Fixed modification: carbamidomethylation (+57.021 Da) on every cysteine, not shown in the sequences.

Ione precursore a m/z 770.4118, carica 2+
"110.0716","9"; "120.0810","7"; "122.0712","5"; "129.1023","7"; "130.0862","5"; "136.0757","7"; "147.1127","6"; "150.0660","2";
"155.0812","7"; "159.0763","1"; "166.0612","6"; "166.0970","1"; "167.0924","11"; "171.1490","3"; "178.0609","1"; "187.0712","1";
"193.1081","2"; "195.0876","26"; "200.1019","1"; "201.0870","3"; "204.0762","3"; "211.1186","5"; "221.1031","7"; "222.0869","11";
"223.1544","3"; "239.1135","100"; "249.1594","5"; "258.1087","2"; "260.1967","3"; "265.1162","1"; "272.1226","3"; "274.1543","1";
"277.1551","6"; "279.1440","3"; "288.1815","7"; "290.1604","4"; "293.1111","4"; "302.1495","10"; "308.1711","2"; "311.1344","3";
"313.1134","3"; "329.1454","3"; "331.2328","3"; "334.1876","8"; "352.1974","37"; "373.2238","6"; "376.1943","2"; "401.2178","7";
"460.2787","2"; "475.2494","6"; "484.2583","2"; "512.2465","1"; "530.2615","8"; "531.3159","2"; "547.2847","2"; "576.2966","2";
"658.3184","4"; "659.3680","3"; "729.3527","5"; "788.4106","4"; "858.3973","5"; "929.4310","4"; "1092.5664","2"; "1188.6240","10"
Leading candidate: THLPGFVEQAEALK [99%]
Formula: C70H110N18O21
Monoisotopic mass: 1538.8093 Da
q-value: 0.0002
Source protein: Peroxiredoxin-5, mitochondrial (PRDX5, P30044)
Residues: 103-116
Organism: Homo sapiens
Neutral mass: 1538.809 Da
Stretches of unproven order: T1-H2, P4-V7
Interpreted peaks:
"110.0716","9" [imm. H]; "120.0810","7" [imm. F]; "122.0712","5" [none]; "129.1023","7" [y1-18]; "130.0862","5" [y1-17]; "136.0757","7" [none]; "147.1127","6" [y1]; "150.0660","2" [none];
"155.0812","7" [internal PG]; "159.0763","1" [none]; "166.0612","6" [none]; "166.0970","1" [none]; "167.0924","11" [none]; "171.1490","3" [none]; "178.0609","1" [none]; "187.0712","1" [none];
"193.1081","2" [none]; "195.0876","26" [none]; "200.1019","1" [internal QA]; "201.0870","3" [internal AE]; "204.0762","3" [none]; "211.1186","5" [a2]; "221.1031","7" [b2-18]; "222.0869","11" [none];
"223.1544","3" [none]; "239.1135","100" [b2]; "249.1594","5" [none]; "258.1087","2" [internal EQ]; "260.1967","3" [y2]; "265.1162","1" [none]; "272.1226","3" [internal AEA]; "274.1543","1" [none];
"277.1551","6" [none]; "279.1440","3" [none]; "288.1815","7" [none]; "290.1604","4" [none]; "293.1111","4" [none]; "302.1495","10" [internal PGF]; "308.1711","2" [none]; "311.1344","3" [internal EQA-18];
"313.1134","3" [none]; "329.1454","3" [internal EQA]; "331.2328","3" [y3]; "334.1876","8" [b3-18]; "352.1974","37" [b3]; "373.2238","6" [none]; "376.1943","2" [none]; "401.2178","7" [internal PGFV];
"460.2787","2" [y4]; "475.2494","6" [none]; "484.2583","2" [none]; "512.2465","1" [none]; "530.2615","8" [internal PGFVE]; "531.3159","2" [y5]; "547.2847","2" [none]; "576.2966","2" [none];
"658.3184","4" [internal PGFVEQ]; "659.3680","3" [y6]; "729.3527","5" [none]; "788.4106","4" [y7]; "858.3973","5" [none]; "929.4310","4" [none]; "1092.5664","2" [none]; "1188.6240","10" [y11]

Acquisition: Taxon: Homo sapiens. Recorded for this sample: material: skin, inner arm (sun-protected); extract: cellular fraction (NaCl/CHAPS). Enzyme used for proteolysis: trypsin. The spectra were recorded on LTQ Orbitrap Velos.